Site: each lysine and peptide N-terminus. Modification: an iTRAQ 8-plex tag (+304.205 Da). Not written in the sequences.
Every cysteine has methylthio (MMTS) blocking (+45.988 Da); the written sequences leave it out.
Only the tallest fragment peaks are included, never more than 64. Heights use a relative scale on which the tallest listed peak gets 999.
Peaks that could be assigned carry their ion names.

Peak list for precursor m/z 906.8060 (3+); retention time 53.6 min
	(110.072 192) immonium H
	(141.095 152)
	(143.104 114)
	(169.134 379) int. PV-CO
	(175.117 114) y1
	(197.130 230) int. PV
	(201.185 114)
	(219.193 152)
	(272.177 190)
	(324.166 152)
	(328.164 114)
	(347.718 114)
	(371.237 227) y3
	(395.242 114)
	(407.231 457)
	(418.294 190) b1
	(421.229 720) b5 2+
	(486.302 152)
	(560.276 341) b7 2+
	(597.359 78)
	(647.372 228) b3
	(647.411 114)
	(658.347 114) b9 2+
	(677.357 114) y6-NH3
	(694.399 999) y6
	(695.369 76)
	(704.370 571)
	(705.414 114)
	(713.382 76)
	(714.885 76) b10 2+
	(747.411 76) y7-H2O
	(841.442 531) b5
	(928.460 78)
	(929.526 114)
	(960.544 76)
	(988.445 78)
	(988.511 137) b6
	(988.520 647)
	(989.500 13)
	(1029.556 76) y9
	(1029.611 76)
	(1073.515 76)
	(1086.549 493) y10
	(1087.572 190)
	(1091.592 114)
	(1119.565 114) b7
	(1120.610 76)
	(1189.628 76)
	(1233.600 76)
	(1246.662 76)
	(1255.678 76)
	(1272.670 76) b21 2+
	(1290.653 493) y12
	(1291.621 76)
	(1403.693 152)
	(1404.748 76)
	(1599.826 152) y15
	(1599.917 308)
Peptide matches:
1) LNDGHFMPVLGFGTYAPPEVPR - almost certain, 99%
Precursor mass error: +0.7 ppm
Backbone bonds with an ion: 12 of 21
Observed mass: 2717.396 Da
Stretches of unproven order: N2-D3, G4-H5, P8-V9, G11-F12, T14-A16, P17-E19, V20-P21

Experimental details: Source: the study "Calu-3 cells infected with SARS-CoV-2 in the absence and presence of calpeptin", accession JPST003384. Sample: Homo sapiens. Recorded for this sample: strain: Calu-3; material: cells. Enzyme used for proteolysis: trypsin. Spectrometer: TripleTOF 5600.